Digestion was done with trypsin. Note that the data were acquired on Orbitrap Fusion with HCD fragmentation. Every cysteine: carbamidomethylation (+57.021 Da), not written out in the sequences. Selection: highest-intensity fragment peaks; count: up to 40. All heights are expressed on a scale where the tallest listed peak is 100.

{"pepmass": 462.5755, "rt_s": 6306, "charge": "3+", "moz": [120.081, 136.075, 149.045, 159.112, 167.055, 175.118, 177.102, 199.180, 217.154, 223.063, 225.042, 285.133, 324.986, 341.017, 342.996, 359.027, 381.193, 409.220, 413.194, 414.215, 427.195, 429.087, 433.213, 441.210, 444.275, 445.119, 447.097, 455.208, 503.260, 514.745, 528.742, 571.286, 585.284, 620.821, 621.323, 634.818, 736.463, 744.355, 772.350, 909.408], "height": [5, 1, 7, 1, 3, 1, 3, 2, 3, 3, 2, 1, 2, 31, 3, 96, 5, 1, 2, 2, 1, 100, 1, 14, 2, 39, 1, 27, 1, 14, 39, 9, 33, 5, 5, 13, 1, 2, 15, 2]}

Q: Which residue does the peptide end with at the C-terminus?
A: Residue: valine (V).

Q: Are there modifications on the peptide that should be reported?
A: No, none.

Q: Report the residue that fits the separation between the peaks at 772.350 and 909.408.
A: The observed gap, 137.058, agrees with the residue mass of histidine (H), 137.059.

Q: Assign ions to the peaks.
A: {"y2": 217.154, "b5": 772.350, "b6": 909.408, "b6^2": 455.208, "b7^2": 528.742, "b8^2": 585.284, "b9^2": 634.818, "a5": 744.355, "imm F": 120.081, "imm Y": 136.075}

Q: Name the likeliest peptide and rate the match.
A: YREWHHFLVV 0.99

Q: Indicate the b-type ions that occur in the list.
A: b5, b6, b7, b8 and b9.

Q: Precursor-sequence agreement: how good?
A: The calculated value is m/z 462.5753, and the resulting error is +0.5 ppm.

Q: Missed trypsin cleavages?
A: Missed after R2; count 1.